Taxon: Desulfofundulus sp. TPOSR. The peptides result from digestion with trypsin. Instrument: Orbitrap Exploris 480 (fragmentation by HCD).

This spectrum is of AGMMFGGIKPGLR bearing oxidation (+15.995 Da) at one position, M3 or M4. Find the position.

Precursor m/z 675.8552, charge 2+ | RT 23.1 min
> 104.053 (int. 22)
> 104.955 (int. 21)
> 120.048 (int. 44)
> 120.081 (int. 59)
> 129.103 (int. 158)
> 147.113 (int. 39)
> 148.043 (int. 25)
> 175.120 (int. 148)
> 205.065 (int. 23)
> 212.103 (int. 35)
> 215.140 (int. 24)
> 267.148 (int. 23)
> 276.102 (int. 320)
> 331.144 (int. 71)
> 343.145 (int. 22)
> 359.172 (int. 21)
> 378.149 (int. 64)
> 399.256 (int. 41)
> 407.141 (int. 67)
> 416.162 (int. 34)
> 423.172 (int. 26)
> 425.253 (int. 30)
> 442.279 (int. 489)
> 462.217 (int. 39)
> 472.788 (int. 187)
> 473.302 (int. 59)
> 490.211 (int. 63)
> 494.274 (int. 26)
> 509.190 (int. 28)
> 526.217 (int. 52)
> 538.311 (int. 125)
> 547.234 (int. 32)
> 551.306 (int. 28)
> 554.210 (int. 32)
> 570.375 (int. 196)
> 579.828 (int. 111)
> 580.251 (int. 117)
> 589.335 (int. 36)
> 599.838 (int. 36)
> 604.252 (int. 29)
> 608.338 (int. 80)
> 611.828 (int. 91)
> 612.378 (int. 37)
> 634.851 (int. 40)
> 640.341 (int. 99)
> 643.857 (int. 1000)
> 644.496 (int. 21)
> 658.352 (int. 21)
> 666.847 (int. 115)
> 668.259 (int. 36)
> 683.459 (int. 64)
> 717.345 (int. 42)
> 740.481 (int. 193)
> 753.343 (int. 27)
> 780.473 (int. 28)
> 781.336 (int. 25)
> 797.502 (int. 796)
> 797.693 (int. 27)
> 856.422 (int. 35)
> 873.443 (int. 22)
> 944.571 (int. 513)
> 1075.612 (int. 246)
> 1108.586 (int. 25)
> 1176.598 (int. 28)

It is M3, and not M4, that fits b3 at 276.102, y10^2 at 538.311 and y10 at 1075.612. With the modification at M3, the peptide reads AGM[+15.9949]MFGGIKPGLR.

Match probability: 99%
Marked peaks: 104.053 = M immonium, 120.081 = F immonium, 175.120 = y1, 205.065 = int(GM[+15.9949]), 212.103 = b3-64, 276.102 = b3, 343.145 = b4-64, 399.256 = y8^2, 407.141 = b4, 425.253 = y4-17, 442.279 = y4, 472.788 = y9^2, 490.211 = b5-64, 526.217 = a5, 538.311 = y10^2, 547.234 = b6-64, 554.210 = b5, 570.375 = y5, 579.828 = y11-64^2, 608.338 = y12-64^2, 611.828 = y11^2, 640.341 = y12^2, 643.857 = precursor-64^2, 666.847 = precursor-18^2, 668.259 = b7, 683.459 = y6, 717.345 = b8-64, 740.481 = y7, 753.343 = a8, 780.473 = y8-17, 781.336 = b8, 797.502 = y8, 944.571 = y9, 1075.612 = y10, 1176.598 = b12